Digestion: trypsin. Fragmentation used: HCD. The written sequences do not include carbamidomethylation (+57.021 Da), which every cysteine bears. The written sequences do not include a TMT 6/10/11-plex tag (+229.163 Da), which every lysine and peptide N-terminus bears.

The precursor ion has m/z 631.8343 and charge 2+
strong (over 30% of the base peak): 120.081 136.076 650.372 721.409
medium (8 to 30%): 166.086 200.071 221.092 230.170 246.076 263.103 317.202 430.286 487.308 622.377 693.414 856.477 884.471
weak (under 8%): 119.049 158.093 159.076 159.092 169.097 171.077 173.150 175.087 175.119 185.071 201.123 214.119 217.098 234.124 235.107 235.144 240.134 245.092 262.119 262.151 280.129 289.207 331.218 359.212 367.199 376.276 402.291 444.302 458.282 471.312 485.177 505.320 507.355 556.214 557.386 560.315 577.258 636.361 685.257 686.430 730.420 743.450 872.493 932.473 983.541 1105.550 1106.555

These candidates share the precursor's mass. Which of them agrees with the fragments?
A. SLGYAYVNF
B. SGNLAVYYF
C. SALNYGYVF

Option A.

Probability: 99%
Assigned peaks:
| m/z | ion |
|---|---|
| 120.081 | imm(F) |
| 136.076 | imm(Y) |
| 166.086 | y1 |
| 214.119 | internal VN |
| 221.092 | internal GY |
| 230.170 | tag ion |
| 235.107 | internal YA |
| 262.119 | y2-H2O |
| 263.103 | y2-NH3 |
| 280.129 | y2 |
| 289.207 | a1 |
| 317.202 | b1 |
| 402.291 | a2 |
| 430.286 | b2 |
| 487.308 | b3 |
| 622.377 | a4 |
| 650.372 | b4 |
| 693.414 | a5 |
| 721.409 | b5 |
| 856.477 | a6 |
| 884.471 | b6 |
| 983.541 | b7 |